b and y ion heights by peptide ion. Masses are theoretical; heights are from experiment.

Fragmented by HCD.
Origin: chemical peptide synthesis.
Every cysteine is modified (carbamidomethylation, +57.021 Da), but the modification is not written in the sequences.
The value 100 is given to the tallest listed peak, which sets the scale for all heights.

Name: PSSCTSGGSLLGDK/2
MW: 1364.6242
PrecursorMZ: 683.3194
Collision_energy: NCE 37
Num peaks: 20
147.113 38 y1
185.092 66 b2
262.140 28 y2
272.124 22 b3
319.161 100 y3
432.155 10 b4
432.245 79 y4
533.202 2 b5
545.329 27 y5
547.761 2 y11++
620.234 3 b6
632.361 15 y6
689.383 23 y7
746.404 51 y8
821.309 7 b9
833.436 71 y9
934.484 53 y10
1094.515 21 y11
1181.547 32 y12
1268.579 41 y13

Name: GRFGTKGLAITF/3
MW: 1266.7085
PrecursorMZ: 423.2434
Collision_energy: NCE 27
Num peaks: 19
166.086 100 y1
214.130 4 b2
267.134 35 y2
324.185 1 b6++
352.696 3 b7++
361.198 2 b3
380.218 1 y3
409.238 9 b8++
418.220 2 b4
444.756 39 b9++
451.255 4 y4
501.298 29 b10++
519.267 9 b5
551.822 10 b11++
647.362 11 b6
704.384 4 b7
817.468 6 b8
888.505 7 b9
1001.589 1 b10

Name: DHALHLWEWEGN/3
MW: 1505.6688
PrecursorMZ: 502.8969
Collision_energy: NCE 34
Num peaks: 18
127.050 24 b2++
133.061 50 y1
190.082 10 y2
253.093 55 b2
287.640 8 b5++
324.130 27 b3
344.182 10 b6++
437.214 47 b4
437.222 47 b7++
501.743 100 b8++
574.273 34 b5
594.783 31 b9++
659.304 6 b10++
687.357 41 b6
687.815 7 b11++
873.437 16 b7
1002.479 34 b8
1188.558 4 b9

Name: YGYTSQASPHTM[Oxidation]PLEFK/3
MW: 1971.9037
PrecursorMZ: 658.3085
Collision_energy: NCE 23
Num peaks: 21
147.113 1 y1
221.092 18 b2
294.181 11 y2
384.155 16 b3
485.203 10 b4
509.755 3 y8++
558.281 13 y9++
572.235 1 b5
601.797 14 y10++
633.361 3 y5
637.316 21 y11++
700.294 3 b6
701.345 14 y12++
744.861 83 y13++
771.331 4 b7
795.385 100 y14++
840.372 9 b15++
876.917 52 y15++
881.444 2 y7
905.427 60 y16++
1115.555 4 y9

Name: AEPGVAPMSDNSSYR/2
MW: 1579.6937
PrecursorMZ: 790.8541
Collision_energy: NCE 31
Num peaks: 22
175.119 2 y1
201.087 5 b2
298.140 1 b3
338.182 1 y2
355.161 3 b4
425.214 1 y3
454.230 6 b5
512.246 2 y4
525.267 8 b6
528.724 12 y9++
564.243 7 y10++
626.289 8 y5
690.814 67 y13++
741.316 3 y6
755.336 1 y14++
828.348 8 y7
959.389 4 y8
1056.442 100 y9
1127.479 39 y10
1226.547 4 y11
1283.568 6 y12
1380.621 7 y13

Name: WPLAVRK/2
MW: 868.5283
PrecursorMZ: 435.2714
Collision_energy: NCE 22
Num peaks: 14
147.113 2 y1
284.139 16 b2
293.705 8 y5++
303.214 2 y2
342.232 100 y6++
362.219 3 b6++
397.223 7 b3
402.282 7 y3
468.261 2 b4
473.319 22 y4
567.329 1 b5
586.404 49 y5
683.456 68 y6
723.430 2 b6

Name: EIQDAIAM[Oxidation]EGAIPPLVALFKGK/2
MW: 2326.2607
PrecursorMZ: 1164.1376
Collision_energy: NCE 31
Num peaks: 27
147.113 1 y1
332.229 4 y3
371.193 5 b3
479.298 6 y4
486.219 5 b4
557.257 25 b5
592.382 6 y5
663.419 11 y6
670.341 12 b6
741.378 7 b7
762.487 3 y7
888.413 5 b8
921.531 3 y18++
972.624 6 y9
1017.456 4 b9
1043.074 3 y20++
1069.677 100 y10
1074.477 3 b10
1145.514 9 b11
1182.761 10 y11
1253.798 4 y12
1258.598 5 b12
1310.819 15 y13
1439.862 10 y14
1586.897 8 y15
1657.935 14 y16
1771.019 2 y17

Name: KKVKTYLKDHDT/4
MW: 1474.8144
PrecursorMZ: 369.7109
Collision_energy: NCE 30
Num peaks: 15
120.066 24 y1
129.102 100 b2++
235.092 9 y2
356.266 9 b3
372.151 9 y3
374.739 3 b6++
446.214 9 y7++
449.914 7 y11+++
452.926 5 b11+++
487.178 18 y4
496.738 3 y8++
560.785 7 y9++
610.320 6 y10++
728.357 10 y6
891.421 6 y7

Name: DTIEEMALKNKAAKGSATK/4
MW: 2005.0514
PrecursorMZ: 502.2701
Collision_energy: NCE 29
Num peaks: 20
147.113 10 y1
217.082 26 b2
248.160 2 y2
367.214 5 y8++
463.251 5 y5
473.610 5 y14+++
488.283 4 y10++
516.624 15 y15+++
552.330 5 y11++
559.638 69 y16+++
591.346 8 y6
597.333 100 y17+++
608.872 7 y12++
631.015 2 y18+++
644.391 12 y13++
662.383 5 y7
709.911 9 y14++
733.420 3 y8
774.432 20 y15++
838.954 10 y16++

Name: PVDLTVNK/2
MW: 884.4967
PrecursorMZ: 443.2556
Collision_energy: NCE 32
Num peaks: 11
147.113 27 y1
197.128 39 b2
261.156 66 y2
312.155 69 b3
360.224 22 y3
425.239 13 b4
461.272 23 y4
526.287 11 b5
574.356 21 y5
689.383 100 y6
788.451 58 y7

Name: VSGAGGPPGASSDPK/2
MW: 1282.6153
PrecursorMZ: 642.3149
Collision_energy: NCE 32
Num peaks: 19
147.113 17 y1
187.108 12 b2
244.129 10 b3
244.166 100 y2
315.166 7 b4
428.214 34 y9++
429.209 7 b6
446.225 5 y4
485.235 4 y11++
533.257 11 y5
592.781 8 y14++
661.315 7 y7
751.373 5 b10
758.368 31 y8
855.421 69 y9
912.442 26 y10
969.464 51 y11
1040.464 19 b13
1097.522 22 y13

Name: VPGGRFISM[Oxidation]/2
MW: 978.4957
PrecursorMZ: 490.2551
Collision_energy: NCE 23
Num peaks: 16
166.053 3 y1
197.128 4 b2
253.085 3 y2
254.150 1 b3
366.169 1 y3
392.195 1 y7++
407.732 1 b8++
440.721 100 y8++
513.238 1 y4
614.341 1 b6
669.339 1 y5
726.360 1 y6
727.425 3 b7
783.382 13 y7
814.457 2 b8
880.435 8 y8

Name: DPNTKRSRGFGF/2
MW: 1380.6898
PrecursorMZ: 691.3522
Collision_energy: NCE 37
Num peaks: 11
166.086 2 y1
213.087 3 b2
223.108 1 y2
428.178 1 b4
477.767 1 y8++
478.257 1 b8++
528.291 1 y9++
585.312 1 y10++
608.813 1 b11++
633.839 100 y11++
670.331 3 y6